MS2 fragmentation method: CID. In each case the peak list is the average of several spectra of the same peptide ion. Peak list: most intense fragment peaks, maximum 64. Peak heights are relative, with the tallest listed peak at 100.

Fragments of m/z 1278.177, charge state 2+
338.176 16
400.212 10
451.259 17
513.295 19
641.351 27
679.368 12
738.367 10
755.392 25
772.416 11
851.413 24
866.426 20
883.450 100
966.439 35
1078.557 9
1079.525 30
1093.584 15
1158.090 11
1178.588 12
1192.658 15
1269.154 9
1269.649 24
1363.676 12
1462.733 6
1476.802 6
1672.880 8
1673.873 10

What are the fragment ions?
y2 at 338.176 | y3 at 451.259 | y5 at 679.368 | y7 at 851.413 | y8 at 966.439 | y9 at 1079.525 | y10 at 1178.588 | y12 at 1363.676 | y13 at 1462.733 | y15 at 1672.880 | y19++ at 1078.557 | b5 at 400.212 | b6 at 513.295 | b7 at 641.351 | b8 at 755.392 | b9 at 883.450 | b11 at 1093.584 | b12 at 1192.658 | b15 at 1476.802 | b8-NH3 at 738.367 | b9-NH3 at 866.426 | parent-H2O++ at 1269.154 | parent-NH3++ at 1269.649 | y15 iso1 at 1673.873

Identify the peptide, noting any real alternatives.
AAVSALQNQPIVNAVIDGDDIIYR, 0.99

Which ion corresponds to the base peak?
At m/z 883.450 the ion is b9, which denotes the first 9 residues (AAVSALQNQ), charge 1+.

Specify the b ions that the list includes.
b5, b6, b7, b8, b9, b11, b12 and b15.